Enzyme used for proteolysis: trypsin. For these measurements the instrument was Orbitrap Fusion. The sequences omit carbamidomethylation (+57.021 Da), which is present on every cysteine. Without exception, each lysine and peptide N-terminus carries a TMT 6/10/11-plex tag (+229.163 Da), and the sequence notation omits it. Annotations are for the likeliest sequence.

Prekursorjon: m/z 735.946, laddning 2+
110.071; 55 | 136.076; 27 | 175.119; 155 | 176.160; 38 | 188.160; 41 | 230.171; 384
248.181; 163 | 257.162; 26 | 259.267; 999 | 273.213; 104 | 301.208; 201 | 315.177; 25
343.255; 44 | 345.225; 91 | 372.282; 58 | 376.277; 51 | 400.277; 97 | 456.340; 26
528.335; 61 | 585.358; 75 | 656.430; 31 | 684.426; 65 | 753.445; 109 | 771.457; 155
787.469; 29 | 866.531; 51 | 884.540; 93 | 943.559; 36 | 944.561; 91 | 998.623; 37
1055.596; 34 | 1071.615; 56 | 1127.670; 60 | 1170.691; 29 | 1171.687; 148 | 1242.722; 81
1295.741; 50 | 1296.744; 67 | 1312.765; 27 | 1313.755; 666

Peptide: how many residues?
It has 12 residues.

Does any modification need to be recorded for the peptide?
Nope.

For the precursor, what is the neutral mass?
Multiplying (m/z − 1.00728) by 2 gives a neutral mass of 1469.877 Da.

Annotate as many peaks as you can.
230.17 is whole tag, 301.21 is b1, 175.12 is y1, 771.46 is b6, 753.45 is b6-H2O, 273.21 is a1, 400.28 is b2, 884.54 is b7, 345.23 is y3, 585.36 is b4, 684.43 is b5, 528.34 is b3, 372.28 is a2, 1071.62 is y10, 866.53 is b7-H2O, 943.56 is y9, 656.43 is a5, 787.47 is y7, 1170.69 is y11, 257.16 is y2-NH3

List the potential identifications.
AVQGVSLIEAVR - secure, 99%

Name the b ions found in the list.
b1, b2, b3, b4, b5, b6 and b7.